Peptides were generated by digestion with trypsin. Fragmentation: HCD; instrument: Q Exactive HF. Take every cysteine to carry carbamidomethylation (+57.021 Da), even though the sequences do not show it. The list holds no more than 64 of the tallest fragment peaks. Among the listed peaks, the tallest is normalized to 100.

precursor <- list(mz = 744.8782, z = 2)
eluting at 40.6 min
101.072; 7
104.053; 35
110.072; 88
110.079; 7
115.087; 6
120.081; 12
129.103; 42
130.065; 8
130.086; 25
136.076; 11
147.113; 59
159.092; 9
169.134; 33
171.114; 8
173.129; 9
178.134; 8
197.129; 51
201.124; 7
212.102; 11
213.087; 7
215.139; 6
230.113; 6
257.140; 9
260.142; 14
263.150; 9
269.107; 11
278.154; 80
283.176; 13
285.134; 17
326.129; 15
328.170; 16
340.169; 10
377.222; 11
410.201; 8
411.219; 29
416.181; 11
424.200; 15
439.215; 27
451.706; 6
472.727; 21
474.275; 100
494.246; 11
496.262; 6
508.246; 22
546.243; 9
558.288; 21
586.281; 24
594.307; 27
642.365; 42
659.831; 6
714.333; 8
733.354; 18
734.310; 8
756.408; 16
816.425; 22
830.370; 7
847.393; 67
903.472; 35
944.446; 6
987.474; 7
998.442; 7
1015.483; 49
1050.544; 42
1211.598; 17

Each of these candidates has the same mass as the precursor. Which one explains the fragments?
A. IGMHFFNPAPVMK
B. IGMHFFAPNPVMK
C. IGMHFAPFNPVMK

Choose A, IGMHFFNPAPVMK. Count the b and y ions that match: 21 for A, 16 for B and 14 for C.

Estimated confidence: confident, 99%
Peaks accounted for: 104.053 [Imm-M] | 110.072 [Imm-H] | 120.081 [Imm-F] | 129.103 [y1-H2O] | 130.086 [y1-NH3] | 147.113 [y1] | 169.134 [internal PV-CO] | 171.114 [b2] | 197.129 [internal PV] | 212.102 [internal NP] | 257.140 [internal HF-CO] | 260.142 [y2-H2O] | 269.107 [internal MH] | 278.154 [y2] | 285.134 [internal HF] | 326.129 [internal GMH] | 328.170 [internal PVM] | 377.222 [y3] | 411.219 [a4] | 424.200 [b7 2+] | 439.215 [b4] | 472.727 [b8 2+] | 474.275 [y4] | 496.262 [internal PAPVM] | 508.246 [b9 2+] | 546.243 [internal HFFN] | 558.288 [a5] | 586.281 [b5] | 594.307 [y10 2+] | 642.365 [y6] | 659.831 [y11 2+] | 733.354 [b6] | 756.408 [y7] | 830.370 [b7-NH3] | 847.393 [b7] | 903.472 [y8] | 944.446 [b8] | 1015.483 [b9] | 1050.544 [y9] | 1211.598 [b11]